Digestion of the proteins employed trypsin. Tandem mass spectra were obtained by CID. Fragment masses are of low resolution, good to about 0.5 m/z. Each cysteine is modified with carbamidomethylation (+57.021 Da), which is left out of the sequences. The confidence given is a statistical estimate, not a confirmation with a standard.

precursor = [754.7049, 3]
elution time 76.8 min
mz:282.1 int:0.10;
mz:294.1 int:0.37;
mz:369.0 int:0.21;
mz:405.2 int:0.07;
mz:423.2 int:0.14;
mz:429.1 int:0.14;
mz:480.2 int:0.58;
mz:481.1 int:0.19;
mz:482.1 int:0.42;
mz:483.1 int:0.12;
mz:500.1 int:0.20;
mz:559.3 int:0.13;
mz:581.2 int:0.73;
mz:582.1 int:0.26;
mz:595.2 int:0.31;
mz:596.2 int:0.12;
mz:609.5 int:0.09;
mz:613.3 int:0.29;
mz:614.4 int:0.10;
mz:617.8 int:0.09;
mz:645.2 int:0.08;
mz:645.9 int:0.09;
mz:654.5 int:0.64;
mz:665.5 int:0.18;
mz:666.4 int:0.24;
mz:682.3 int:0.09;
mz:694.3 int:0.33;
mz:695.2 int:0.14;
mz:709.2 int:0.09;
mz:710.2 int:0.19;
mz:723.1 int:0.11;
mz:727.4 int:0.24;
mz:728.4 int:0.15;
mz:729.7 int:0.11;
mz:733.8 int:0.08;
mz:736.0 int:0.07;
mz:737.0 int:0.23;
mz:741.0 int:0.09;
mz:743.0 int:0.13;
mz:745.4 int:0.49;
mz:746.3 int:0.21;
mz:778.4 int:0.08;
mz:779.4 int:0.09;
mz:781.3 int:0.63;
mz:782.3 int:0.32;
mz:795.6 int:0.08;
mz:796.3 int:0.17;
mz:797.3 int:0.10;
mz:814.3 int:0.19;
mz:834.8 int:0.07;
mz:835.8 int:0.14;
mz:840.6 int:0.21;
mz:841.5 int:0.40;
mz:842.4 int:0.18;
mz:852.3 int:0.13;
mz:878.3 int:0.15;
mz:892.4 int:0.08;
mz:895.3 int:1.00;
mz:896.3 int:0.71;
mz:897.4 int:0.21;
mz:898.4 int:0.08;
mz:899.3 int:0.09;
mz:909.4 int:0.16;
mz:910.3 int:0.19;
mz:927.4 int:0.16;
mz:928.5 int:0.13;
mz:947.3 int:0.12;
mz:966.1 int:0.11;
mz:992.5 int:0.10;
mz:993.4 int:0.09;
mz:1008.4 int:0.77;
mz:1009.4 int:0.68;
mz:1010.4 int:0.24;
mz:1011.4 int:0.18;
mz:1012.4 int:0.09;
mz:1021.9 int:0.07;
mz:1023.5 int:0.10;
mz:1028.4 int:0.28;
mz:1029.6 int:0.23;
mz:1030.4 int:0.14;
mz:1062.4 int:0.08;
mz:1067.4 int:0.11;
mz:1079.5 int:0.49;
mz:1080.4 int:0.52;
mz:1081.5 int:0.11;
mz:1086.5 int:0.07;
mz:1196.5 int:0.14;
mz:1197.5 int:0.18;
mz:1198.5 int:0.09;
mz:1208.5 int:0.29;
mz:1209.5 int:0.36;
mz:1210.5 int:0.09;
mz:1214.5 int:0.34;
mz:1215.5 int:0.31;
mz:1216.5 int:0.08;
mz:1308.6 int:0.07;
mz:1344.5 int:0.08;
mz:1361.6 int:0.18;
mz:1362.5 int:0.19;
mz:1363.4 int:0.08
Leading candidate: DTDEEVREFLQNNLNLQGK
ID confidence: high
Modified residues: none
Formula: C95H152N28O36
Theoretical neutral mass: 2261.0924 Da
Precursor mass error: +0.2 ppm
Matched intensity: 10%
Cleavages seen: 7 of 18
Neutral mass: 2261.093 Da
Residues the ladder does not order: D1-T2, D3-R7, F9-L10, N12-L14, L16-K19
Fragment ions: 559.3 (y5); 1028.4 (y9); 645.2 (y11²⁺ +FL); 709.2 (y12²⁺ +E); 1023.5 (y17²⁺); 423.2 (b7²⁺); 617.8 (b10²⁺ +EFL); 1362.5 (b11 +Q); 909.4 (b15²⁺); 654.5 (y6-H2O); 892.4 (y15-H2O²⁺); 966.1 (b16²⁺ or y16²⁺); 1363.4 (b11+i)